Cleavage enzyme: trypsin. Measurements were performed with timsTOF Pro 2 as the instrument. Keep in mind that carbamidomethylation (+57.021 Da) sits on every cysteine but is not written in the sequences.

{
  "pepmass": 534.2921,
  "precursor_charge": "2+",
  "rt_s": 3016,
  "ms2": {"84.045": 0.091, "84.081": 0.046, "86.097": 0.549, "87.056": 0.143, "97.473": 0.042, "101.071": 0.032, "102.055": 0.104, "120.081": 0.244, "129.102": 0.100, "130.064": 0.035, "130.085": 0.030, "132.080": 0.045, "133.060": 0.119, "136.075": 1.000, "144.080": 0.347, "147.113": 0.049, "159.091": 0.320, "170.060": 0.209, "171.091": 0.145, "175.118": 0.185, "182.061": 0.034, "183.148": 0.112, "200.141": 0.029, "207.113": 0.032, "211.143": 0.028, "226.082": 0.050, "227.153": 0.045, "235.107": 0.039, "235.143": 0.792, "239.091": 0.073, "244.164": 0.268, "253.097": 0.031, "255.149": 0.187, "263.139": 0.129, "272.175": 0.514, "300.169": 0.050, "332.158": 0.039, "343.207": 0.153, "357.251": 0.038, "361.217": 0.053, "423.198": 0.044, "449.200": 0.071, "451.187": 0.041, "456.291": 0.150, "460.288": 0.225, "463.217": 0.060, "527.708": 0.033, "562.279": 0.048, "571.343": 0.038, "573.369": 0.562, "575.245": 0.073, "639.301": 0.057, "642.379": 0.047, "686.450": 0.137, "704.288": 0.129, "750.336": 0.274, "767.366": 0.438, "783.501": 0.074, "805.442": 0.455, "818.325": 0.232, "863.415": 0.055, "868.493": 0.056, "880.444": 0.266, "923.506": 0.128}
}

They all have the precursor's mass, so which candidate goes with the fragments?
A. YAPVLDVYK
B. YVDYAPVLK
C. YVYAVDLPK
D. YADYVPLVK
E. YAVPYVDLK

C, peptide YVYAVDLPK.

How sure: 99%
Fragment assignments: 136.075 immonium Y | 235.143 a2 | 86.097 immonium L/I | 805.442 y7 | 244.164 y2 | 263.139 b2 | 129.102 y1-H2O | 449.200 internal YAVD | 147.113 y1 | 642.379 y6 | 84.081 immonium K-NH3 | 357.251 y3 | 571.343 y5 | 130.085 y1-NH3